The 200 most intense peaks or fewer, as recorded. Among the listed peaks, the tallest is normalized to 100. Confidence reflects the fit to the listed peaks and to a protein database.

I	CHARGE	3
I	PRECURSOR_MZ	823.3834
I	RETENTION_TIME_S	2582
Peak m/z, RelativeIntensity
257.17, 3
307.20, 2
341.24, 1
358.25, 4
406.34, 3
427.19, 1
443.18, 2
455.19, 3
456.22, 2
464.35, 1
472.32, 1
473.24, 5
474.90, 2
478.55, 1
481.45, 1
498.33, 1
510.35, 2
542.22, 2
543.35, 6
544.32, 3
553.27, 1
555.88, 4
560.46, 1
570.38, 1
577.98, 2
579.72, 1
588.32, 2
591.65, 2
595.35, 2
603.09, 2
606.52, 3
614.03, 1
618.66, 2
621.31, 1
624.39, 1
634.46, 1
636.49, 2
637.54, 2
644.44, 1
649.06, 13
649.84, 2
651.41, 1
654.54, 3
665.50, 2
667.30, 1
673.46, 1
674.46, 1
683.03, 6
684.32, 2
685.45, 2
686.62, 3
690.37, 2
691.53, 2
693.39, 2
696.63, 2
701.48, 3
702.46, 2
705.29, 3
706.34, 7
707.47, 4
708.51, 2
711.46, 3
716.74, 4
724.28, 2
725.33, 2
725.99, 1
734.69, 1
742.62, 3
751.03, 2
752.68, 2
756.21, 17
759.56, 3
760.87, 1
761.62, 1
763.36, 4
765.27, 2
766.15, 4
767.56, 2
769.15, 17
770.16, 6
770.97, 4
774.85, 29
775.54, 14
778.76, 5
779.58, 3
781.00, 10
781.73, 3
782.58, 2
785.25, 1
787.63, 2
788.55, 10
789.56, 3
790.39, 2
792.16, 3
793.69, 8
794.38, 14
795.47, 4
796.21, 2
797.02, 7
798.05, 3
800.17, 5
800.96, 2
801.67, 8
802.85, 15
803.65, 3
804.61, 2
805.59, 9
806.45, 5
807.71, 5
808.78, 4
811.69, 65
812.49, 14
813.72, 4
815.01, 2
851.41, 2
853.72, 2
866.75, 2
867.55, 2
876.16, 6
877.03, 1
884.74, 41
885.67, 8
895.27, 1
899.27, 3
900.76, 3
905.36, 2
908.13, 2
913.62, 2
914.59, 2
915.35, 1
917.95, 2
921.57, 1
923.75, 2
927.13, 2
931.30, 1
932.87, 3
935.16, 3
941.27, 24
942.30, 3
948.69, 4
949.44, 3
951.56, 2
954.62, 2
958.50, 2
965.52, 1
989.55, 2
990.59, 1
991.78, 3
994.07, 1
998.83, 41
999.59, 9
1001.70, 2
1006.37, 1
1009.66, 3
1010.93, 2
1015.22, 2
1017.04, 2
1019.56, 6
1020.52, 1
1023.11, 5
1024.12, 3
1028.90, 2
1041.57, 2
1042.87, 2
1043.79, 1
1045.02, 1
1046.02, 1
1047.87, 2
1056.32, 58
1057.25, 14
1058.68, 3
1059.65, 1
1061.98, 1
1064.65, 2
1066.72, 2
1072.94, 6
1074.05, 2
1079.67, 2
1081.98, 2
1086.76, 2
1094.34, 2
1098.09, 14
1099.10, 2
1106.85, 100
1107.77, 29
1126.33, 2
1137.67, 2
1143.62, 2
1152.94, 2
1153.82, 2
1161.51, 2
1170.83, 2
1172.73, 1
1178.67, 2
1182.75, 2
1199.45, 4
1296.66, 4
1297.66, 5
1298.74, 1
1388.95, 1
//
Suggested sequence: AGQTDDLEQTINYAELYHVC(cam)K [high, 99%]
Elemental formula: C106H162N28O38S | Theoretical neutral mass: 2467.1326 Da | Intensity explained: 35% | Bonds covered: 12 of 20 | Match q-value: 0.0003 | Source protein: Dihydroneopterin aldolase (folB, P28823) | Position in protein: 41-61 | Protein's organism: Bacillus subtilis
Fragment assignments: b3 at 257.17, b4 at 358.25, y3 at 406.34, b5 at 473.24, y4 at 543.35, b6 at 588.32, y10^2 at 649.06, y5 at 706.34, y5 isotope at 707.47, y12^2 at 756.21, y19^3 at 781.00, y14^2 at 884.74, y15^2 or b9-NH3 at 941.27, b9 at 958.50, y16^2 at 998.83, y8 at 1019.56, y8 isotope at 1020.52, y17^2 at 1056.32, y18^2 at 1106.85, y10 at 1296.66

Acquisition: The biological source of the sample is Bacillus subtilis subsp. subtilis str. 168. Conditions of this sample: strain: 168 trp+; material: cells (intracellular proteins); extract: Lys-C digest; method: LTQ Orbitrap Elite, CID. The data were collected using CID fragmentation. Expect fragment mass errors of up to 0.5 m/z.